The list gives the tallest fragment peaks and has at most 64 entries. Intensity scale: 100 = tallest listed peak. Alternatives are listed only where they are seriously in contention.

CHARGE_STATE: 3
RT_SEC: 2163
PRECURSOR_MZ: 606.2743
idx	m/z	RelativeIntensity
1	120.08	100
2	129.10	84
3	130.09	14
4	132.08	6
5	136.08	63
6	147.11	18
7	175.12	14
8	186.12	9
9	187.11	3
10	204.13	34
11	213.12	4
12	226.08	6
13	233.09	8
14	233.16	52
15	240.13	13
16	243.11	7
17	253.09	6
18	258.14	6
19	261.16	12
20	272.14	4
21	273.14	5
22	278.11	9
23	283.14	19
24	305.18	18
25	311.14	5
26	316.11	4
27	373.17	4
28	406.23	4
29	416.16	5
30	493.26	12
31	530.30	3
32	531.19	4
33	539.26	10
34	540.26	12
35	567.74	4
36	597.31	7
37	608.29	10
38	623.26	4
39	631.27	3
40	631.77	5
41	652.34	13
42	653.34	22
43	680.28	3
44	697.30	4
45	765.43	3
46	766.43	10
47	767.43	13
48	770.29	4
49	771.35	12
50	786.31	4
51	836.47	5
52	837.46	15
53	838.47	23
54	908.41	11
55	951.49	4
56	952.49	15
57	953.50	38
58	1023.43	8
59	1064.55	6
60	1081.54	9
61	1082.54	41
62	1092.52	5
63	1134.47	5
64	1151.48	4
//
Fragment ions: 147.11 (y1 +K) | 204.13 (y2 +G) | 305.18 (y3 +T) | 406.23 (y4 +T) | 493.26 (y5 +S) | 608.29 (y6 +D) | 771.35 (y7 +Y) | 908.41 (y8 +H) | 1023.43 (y9 +N[Deamidated]) | 697.30 (y12 2+ +NQQ) | 261.16 (b2 +IF) | 129.10 (y1-H2O) | 130.09 (y1-NH3) | 186.12 (y2-H2O) | 187.11 (y2-NH3) | 1134.47 (y10-NH3) | 567.74 (y10-NH3 2+) | 631.27 (y11-H2O 2+) | 631.77 (y11-NH3 2+) | 233.16 (a2) | 243.11 (int(NQ)) | 253.09 (int(N[Deamidated]H)) | 278.11 (int(YN)) | 283.14 (int(FY-CO)) | 311.14 (int(FY)) | 416.16 (int(N[Deamidated]HY)) | 531.19 (int(N[Deamidated]HYD)) | 120.08 (immonium F) | 136.08 (immonium Y)
Best hit: IFYNQQN[Deamidated]HYDSTTGK
Posterior probability: 98%
Close rivals: none in contention
Calculated monoisotopic mass: 1815.8064 Da; Mass error: -2.9 ppm; Matched intensity: 61%; Backbone bonds with an ion: 11 of 14; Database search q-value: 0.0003; Residues whose order the peaks leave open: I1-F2, N4-Q6

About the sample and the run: The peptides result from digestion with trypsin. Instrument used: Q Exactive.